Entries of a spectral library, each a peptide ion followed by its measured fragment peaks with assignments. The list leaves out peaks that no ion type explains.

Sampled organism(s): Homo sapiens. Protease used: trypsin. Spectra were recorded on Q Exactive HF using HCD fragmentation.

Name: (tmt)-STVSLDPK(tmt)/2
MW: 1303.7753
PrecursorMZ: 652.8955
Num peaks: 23
173.129 18 internal TV-CO
201.123 16 internal TV
230.170 410 whole tag
289.207 47 a1
317.202 112 b1
376.276 134 y1
390.255 45 a2
400.240 25 b2-H2O
418.250 152 b2
473.328 999 y2
489.324 59 a3
499.307 24 b3-H2O
517.319 99 b3
576.355 20 a4
586.341 37 b4-H2O
588.355 25 y3
604.351 142 b4
689.440 30 a5
699.425 24 b5-H2O
717.434 47 b5
788.473 17 y5
814.451 22 b6-H2O
832.461 428 b6
P(correct): 99%

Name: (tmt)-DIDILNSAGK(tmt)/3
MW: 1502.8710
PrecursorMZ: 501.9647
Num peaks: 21
141.066 12 internal SA-H2O
159.076 14 internal SA
174.087 15 internal NS-CO
184.072 31 internal NS-H2O
202.082 25 internal NS
228.134 21 internal LN
230.170 131 whole tag
345.197 96 b1
376.276 73 y1
430.286 28 a2
433.297 395 y2
458.281 55 b2
504.334 125 y3
573.308 999 b3
591.367 80 y4
658.397 47 a4
686.392 299 b4
688.381 28 y5-NH3
705.409 47 y5
771.481 14 a5
799.476 71 b5
P(correct): 99%

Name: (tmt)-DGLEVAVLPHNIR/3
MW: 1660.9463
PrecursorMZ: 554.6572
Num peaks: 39
110.072 130 immonium H
143.118 34 internal GL-CO
158.092 26 y1-NH3
171.113 33 internal GL
175.119 132 y1
200.139 51 internal NI-CO
207.124 37 internal PH-CO
228.134 35 internal NI
230.170 92 whole tag
235.119 293 internal PH
252.109 79 internal HN
270.156 152 y4²⁺
288.203 51 y2
318.682 63 y5²⁺
345.196 51 b1
349.162 96 internal PHN
365.193 29 internal HNI
374.223 17 a2
385.219 68 y3-NH3
402.219 115 b2
402.246 100 y3
462.246 67 internal LPHN
487.307 123 a3
515.302 251 b3
522.278 53 y4-NH3
539.305 127 y4
616.350 129 a4
619.330 77 y5-NH3
636.357 575 y5
644.345 999 b4
715.418 94 a5
743.413 483 b5
749.441 100 y6
786.455 47 a6
814.450 455 b6
848.509 59 y7
885.524 16 a7
913.519 55 b7
919.546 36 y8
P(correct): 99%

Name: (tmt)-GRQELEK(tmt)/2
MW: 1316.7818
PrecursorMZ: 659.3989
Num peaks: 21
230.170 999 whole tag
287.191 83 b1
376.276 350 y1
426.266 71 b2-NH3
443.293 186 b2
505.319 108 y2
554.324 60 b3-NH3
618.402 158 y3
650.389 62 parent-H2O²⁺
650.884 930 parent-NH3²⁺
672.399 120 a4
683.367 239 b4-NH3
700.393 190 b4
747.445 65 y4
796.451 131 b5-NH3
813.478 52 b5
858.473 54 y5-NH3
875.505 100 y5
914.524 106 a6
925.493 149 b6-NH3
942.520 229 b6
P(correct): 99%

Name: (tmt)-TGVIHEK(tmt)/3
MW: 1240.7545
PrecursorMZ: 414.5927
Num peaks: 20
110.072 999 immonium H
230.170 265 whole tag
239.114 33 internal HE-CO
249.098 29 internal HE-H2O
251.150 16 internal IH
267.109 44 internal HE
303.223 21 a1
321.692 105 y3²⁺
331.218 71 b1
359.250 11 y1-NH3
360.244 31 a2
370.229 20 b2-H2O
376.276 310 y1
388.239 500 b2
459.313 471 a3
487.308 849 b3
505.318 472 y2
572.397 86 a4
600.392 237 b4
642.377 125 y3
P(correct): 99%